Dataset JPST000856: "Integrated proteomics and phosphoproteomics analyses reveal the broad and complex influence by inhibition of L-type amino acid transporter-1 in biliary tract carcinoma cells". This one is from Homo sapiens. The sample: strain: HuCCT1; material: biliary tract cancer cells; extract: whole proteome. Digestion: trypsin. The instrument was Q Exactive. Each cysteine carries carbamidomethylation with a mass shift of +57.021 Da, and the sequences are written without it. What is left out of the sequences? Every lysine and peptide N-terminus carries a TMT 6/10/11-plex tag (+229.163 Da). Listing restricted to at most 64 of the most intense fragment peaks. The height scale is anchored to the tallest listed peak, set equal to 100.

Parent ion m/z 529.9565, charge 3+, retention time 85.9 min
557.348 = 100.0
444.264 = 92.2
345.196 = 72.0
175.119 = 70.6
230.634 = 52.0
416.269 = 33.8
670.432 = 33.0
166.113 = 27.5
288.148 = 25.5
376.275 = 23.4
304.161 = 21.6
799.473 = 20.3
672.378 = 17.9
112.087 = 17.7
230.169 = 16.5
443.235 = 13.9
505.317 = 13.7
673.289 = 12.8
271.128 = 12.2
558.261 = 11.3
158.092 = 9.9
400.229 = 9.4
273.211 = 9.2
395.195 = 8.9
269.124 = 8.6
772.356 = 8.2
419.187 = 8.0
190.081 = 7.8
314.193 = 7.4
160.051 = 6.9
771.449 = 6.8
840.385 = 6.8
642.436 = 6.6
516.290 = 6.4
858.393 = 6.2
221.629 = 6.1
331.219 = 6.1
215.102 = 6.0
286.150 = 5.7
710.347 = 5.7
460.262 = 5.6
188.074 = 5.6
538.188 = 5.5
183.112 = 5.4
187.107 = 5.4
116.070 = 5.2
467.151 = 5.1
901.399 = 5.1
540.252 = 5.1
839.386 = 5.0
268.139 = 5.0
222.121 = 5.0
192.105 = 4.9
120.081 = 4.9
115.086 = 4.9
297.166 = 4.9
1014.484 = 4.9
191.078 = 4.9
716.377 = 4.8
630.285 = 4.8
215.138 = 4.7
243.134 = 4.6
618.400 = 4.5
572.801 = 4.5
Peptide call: DVLLQ[+0.9840]VDDERR (high)
Calculated mass: 1586.8467 Da
Precursor error: +0.6 ppm
Bonds covered: 9 of 10
Protein: Myosin-9 (MYH9, P35579)
Species: Homo sapiens
Residues the ladder does not order: V6-D7
Assignments: {"557.348": "b3", "444.264": "b2", "345.196": "b1", "175.119": "y1", "230.634": "y3++", "416.269": "a2", "670.432": "b4", "166.113": "y2++", "288.148": "y4++", "799.473": "b5", "112.087": "imm(R-NH3)", "230.169": "intact tag", "443.235": "y3-NH3", "673.289": "y5-NH3", "558.261": "y4-NH3", "158.092": "y1-NH3", "395.195": "y6++", "772.356": "y6-NH3", "314.193": "y2-NH3", "642.436": "a4", "221.629": "y3-H2O++", "331.219": "y2", "215.102": "int VD", "286.150": "int ER", "460.262": "y3", "187.107": "int VD-CO", "901.399": "y7-NH3", "268.139": "int ER-H2O", "222.121": "y3-NH3++", "1014.484": "y8-NH3", "215.138": "int LQ[+0.9840]-CO", "243.134": "int LQ[+0.9840]", "572.801": "y9++"}